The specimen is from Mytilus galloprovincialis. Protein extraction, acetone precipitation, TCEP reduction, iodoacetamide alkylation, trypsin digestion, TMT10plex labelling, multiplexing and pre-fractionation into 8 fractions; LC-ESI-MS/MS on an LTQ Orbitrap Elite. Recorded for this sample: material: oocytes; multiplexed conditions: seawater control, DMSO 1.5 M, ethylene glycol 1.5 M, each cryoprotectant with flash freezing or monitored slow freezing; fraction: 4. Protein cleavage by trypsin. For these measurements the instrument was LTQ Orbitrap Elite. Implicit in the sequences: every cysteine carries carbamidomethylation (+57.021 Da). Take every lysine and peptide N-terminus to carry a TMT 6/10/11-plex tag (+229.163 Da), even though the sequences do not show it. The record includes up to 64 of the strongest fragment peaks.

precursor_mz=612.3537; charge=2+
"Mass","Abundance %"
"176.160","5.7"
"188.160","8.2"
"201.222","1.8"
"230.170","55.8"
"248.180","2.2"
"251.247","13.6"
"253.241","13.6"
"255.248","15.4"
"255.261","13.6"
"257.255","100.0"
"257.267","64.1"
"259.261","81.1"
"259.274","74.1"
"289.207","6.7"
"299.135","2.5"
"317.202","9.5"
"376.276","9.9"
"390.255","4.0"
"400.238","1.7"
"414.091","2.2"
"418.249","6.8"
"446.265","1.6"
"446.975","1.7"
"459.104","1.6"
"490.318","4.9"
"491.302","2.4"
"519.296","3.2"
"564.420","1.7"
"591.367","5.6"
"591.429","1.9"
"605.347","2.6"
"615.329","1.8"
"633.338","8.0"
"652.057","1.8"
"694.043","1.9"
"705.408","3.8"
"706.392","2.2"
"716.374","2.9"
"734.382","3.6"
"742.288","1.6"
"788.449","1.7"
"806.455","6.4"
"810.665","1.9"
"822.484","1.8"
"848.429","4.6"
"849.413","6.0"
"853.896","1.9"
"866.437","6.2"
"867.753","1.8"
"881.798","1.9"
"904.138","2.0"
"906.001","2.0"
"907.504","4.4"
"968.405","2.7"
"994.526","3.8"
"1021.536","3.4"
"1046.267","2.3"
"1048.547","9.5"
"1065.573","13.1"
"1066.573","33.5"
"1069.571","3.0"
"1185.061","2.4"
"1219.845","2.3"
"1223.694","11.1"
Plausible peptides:
#1 STTNTNK, probability 0.90
PTMs: only the fixed ones
Monoisotopic mass: 1222.6923 Da
Error: +0.4 ppm
Cleavages seen: 6 of 6
Measured neutral mass: 1222.693 Da
Labelled peaks: 230.170 is whole tag | 289.207 is a1 | 317.202 is b1 | 376.276 is y1 | 390.255 is a2 | 400.238 is b2-H2O | 418.249 is b2 | 490.318 is y2 | 491.302 is a3 | 519.296 is b3 | 591.367 is y3 | 605.347 is a4 | 615.329 is b4-H2O | 633.338 is b4 | 705.408 is y4 | 706.392 is a5 | 716.374 is b5-H2O | 734.382 is b5 | 788.449 is y5-H2O | 806.455 is y5 | 848.429 is b6 | 907.504 is y6 | 1223.694 is parent